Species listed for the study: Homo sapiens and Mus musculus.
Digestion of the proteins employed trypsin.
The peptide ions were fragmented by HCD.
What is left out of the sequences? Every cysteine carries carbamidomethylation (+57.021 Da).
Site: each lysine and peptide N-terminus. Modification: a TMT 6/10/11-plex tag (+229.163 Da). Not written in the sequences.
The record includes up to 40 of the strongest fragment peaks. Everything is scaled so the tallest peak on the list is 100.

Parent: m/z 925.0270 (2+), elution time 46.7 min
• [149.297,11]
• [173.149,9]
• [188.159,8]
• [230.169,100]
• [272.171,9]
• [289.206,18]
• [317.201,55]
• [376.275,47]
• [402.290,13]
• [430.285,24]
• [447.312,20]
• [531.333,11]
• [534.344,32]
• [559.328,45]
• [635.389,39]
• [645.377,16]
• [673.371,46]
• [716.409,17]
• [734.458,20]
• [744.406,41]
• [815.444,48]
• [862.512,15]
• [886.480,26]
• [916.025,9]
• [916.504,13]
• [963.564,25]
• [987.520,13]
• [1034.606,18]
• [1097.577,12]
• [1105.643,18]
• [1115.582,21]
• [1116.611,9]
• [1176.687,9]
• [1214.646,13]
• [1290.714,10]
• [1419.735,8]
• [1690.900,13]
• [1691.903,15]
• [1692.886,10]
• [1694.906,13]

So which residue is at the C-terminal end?
Lysine, written K.

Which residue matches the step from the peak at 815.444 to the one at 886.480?
It works out to 71.036, which fits alanine (A) (residue mass 71.037).

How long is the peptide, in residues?
14 residues in total.

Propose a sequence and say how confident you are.
SIENAAATQVTSAK
Chance of being right: 99%
Could also be: none

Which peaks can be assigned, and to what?
cleaved tag 230.169, b1 317.201, b6 815.444, y1 376.275, b4 673.371, b3 559.328, b5 744.406, y4 635.389, y3 534.344, b7 886.480, y7 963.564, b2 430.285, b9 1115.582, y2 447.312, y5 734.458, a1 289.206, y8 1034.606, y9 1105.643, a5 716.409, a4 645.377, y6 862.512, a2 402.290, b8 987.520, p-NH3²⁺ 916.504, b10 1214.646, b9-H2O 1097.577, a3 531.333, y11 1290.714, p-H2O²⁺ 916.025, y10 1176.687

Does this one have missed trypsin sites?
Missed cleavages: none.